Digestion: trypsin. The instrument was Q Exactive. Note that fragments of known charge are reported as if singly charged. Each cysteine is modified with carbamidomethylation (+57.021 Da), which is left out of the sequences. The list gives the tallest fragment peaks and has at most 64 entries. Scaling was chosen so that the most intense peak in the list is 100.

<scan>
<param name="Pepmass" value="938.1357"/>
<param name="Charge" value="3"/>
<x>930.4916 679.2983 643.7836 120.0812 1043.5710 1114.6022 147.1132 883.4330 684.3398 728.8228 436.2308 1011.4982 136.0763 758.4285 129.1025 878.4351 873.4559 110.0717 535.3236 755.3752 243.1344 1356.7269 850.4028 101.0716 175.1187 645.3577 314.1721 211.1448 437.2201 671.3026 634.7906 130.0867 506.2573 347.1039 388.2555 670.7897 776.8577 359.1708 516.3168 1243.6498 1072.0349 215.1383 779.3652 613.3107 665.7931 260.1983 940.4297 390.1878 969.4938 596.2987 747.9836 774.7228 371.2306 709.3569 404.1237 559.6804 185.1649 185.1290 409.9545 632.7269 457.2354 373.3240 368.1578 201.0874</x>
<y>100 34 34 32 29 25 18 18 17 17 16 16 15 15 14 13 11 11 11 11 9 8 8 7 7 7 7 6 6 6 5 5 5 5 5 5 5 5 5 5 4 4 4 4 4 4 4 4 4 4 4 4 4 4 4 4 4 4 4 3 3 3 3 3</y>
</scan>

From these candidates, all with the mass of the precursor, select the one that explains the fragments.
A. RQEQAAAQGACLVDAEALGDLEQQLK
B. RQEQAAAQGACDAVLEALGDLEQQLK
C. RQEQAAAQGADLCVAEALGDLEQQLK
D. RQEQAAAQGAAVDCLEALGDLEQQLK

The answer is RQEQAAAQGACDAVLEALGDLEQQLK, option B. Matched b and y ions: 17 for A, 21 for B, 17 for C and 19 for D.

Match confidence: secure, 99%
Peak assignments: immonium Q 101.0716 | y1-H2O 129.1025 | y1-NH3 130.0867 | y1 147.1132 | AL internal 185.1290 | EA internal 201.0874 | LE-CO internal 215.1383 | LE internal 243.1344 | y2 260.1983 | y5-H2O++ 314.1721 | ACD internal 347.1039 | y3-NH3 371.2306 | y3 388.2555 | GACD internal 404.1237 | y8-NH3++ 457.2354 | b10++ 506.2573 | y4 516.3168 | b5 613.3107 | b12++ 643.7836 | y5 645.3577 | b13-NH3++ 670.7897 | b13++ 679.2983 | b6 684.3398 | b14++ 728.8228 | b7 755.3752 | y6 758.4285 | b15-NH3++ 776.8577 | y7 873.4559 | b8 883.4330 | y8 930.4916 | b10 1011.4982 | y9 1043.5710 | y10 1114.6022 | y11 1243.6498 | y12 1356.7269